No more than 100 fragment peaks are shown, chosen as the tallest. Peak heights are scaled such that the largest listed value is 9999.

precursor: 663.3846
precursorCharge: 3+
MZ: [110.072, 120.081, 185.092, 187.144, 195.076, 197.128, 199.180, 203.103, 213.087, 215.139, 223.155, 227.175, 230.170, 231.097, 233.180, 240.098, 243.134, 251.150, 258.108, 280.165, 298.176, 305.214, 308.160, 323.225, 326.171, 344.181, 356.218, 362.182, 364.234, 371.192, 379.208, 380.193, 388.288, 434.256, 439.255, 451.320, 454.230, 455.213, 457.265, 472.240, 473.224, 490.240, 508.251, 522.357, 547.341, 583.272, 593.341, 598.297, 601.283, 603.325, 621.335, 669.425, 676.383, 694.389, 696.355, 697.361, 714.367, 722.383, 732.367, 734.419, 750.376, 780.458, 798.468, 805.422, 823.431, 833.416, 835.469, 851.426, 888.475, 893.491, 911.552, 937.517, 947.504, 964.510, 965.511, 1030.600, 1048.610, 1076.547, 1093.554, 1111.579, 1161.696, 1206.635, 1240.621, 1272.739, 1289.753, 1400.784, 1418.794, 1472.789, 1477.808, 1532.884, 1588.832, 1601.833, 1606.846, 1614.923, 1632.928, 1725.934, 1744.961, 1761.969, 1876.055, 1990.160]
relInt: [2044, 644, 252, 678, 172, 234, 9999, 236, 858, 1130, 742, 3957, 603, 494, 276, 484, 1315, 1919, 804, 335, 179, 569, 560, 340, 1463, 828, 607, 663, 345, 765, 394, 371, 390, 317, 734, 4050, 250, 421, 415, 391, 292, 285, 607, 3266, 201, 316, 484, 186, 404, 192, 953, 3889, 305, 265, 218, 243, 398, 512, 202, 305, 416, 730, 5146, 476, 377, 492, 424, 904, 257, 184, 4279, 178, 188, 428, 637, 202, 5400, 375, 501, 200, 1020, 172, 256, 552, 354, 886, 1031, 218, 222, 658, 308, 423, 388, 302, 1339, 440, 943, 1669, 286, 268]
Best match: LLETIEQLHLEFAK[+304.2071]
Probability: 99%
PTMs: a TMTpro tag on K14
Chemical formula: C86[13C]7H151N19[15N]2O26
Theoretical neutral mass: 1987.1315 Da
Backbone bonds with an ion: 12 of 13
Organism: Python bivittatus
Ion assignments: {"imm H": 110.072, "imm F": 120.081, "TI-CO internal": 187.144, "TI-H2O internal": 197.128, "a2": 199.180, "ET-CO internal": 203.103, "ET-H2O internal": 213.087, "TI internal": 215.139, "LH-CO internal": 223.155, "b2": 227.175, "ET internal": 231.097, "EQ-H2O internal": 240.098, "LE internal": 243.134, "LH internal": 251.150, "EQ internal": 258.108, "whole tag": 305.214, "LET-H2O internal": 326.171, "LET internal": 344.181, "b3": 356.218, "HLE-H2O internal": 362.182, "LHL internal": 364.234, "IEQ internal": 371.192, "QLH internal": 379.208, "HLE internal": 380.193, "b4-H2O": 439.255, "y1": 451.320, "b4": 457.265, "TIEQ internal": 472.240, "ETIE internal": 473.224, "EQLH internal": 508.251, "y2": 522.357, "y3": 669.425, "y4-H2O": 780.458, "y4": 798.468, "y5": 911.552, "y6-H2O": 1030.600, "y6": 1048.610, "y7": 1161.696, "y8": 1289.753, "y9-H2O": 1400.784, "y9": 1418.794, "y11-H2O": 1614.923, "y11": 1632.928, "y12": 1761.969}

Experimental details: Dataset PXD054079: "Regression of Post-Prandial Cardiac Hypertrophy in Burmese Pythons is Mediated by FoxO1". Taxonomy: Python bivittatus. Recorded for this sample: material: heart ventricle tissue; mixed: pooled feeding timepoints (TMT multiplex). The protein sample was treated with trypsin for digestion. MS instrument: Q Exactive HF-X. Charge deconvolution was applied to those fragments whose charge was readable.